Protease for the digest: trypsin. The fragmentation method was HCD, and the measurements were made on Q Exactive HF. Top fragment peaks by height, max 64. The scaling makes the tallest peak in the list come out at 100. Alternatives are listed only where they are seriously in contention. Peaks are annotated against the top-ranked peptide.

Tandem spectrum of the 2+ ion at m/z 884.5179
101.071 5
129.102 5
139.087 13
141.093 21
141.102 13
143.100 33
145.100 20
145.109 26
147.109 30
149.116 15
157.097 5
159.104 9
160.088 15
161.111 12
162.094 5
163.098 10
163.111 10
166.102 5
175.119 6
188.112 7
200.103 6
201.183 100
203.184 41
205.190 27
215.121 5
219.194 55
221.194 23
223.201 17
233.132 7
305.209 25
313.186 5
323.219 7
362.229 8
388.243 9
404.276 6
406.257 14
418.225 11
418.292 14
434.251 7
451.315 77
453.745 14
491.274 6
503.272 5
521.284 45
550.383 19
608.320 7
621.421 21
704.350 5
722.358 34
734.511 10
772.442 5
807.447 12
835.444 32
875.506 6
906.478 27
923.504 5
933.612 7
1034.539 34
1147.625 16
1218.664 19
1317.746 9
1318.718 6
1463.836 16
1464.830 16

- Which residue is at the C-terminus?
  K = lysine.

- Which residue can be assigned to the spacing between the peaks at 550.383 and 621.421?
  The observed gap, 71.038, agrees with the residue mass of alanine (A), 71.037.

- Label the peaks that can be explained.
  y1 at 451.32 | y2 at 550.38 | y3 at 621.42 | y4 at 734.51 | y6 at 933.61 | b1 at 406.26 | b2 at 521.28 | b3 at 608.32 | b4 at 722.36 | b5 at 835.44 | b6 at 906.48 | b7 at 1034.54 | b8 at 1147.63 | b9 at 1218.66 | b10 at 1317.75 | b2-H2O at 503.27 | b4-H2O at 704.35 | a5 at 807.45 | precursor-H2O++ at 875.51 | int. LAQ at 313.19 | imm. Q at 101.07 | whole tag at 305.21

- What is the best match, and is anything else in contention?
  (itraq8)-TDSNLAQLAVK(itraq8), probability 0.99

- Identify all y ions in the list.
  y1, y2, y3, y4 and y6.

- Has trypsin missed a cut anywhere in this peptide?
  Zero missed sites.

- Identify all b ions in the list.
  b1, b2, b3, b4, b5, b6, b7, b8, b9 and b10.